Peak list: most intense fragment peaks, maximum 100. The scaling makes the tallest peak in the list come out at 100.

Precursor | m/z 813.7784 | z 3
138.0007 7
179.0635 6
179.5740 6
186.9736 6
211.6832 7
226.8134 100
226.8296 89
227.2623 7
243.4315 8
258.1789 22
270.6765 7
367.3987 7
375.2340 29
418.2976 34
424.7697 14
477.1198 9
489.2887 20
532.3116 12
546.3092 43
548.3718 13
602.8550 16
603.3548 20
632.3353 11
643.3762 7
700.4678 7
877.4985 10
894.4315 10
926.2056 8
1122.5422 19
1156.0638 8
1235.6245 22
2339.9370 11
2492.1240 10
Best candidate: (tmtpro)-IPPHVENIILDFDSLEQR [secure, 99%]
PTMs: a TMTpro tag on the N-terminus; Chemical formula: C104[13C]7H176N26[15N]2O33; Monoisotopic mass: 2438.3130 Da; Precursor error: +0.1 ppm; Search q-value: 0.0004; Protein: Nucleoside-diphosphate-sugar epimerases (Bd1175, Q6MNR3); Protein's organism: Bdellovibrio bacteriovorus; Measured neutral mass: 2438.313 Da; Order taken from the database: P2-H4, L10-D11, F12-D13, S14-R18
What each peak is: 375.2340 = b4(2+); 418.2976 = b1; 424.7697 = b5(2+); 489.2887 = b6(2+); 546.3092 = b7(2+); 602.8550 = b8(2+); 603.3548 = b8(2+)+i; 632.3353 = y5; 894.4315 = y7; 1122.5422 = y9; 1235.6245 = y10

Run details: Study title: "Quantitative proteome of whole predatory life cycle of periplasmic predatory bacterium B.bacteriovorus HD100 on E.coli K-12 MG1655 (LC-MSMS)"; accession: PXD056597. The sample under study is from Bdellovibrio bacteriovorus HD100. Experimental condition: strain: HD100 and K-12 MG1655; material: cell pellet; genotype: wild type; medium: Ca/HEPES buffer. Enzyme: trypsin. Instrument = Orbitrap Fusion Lumos.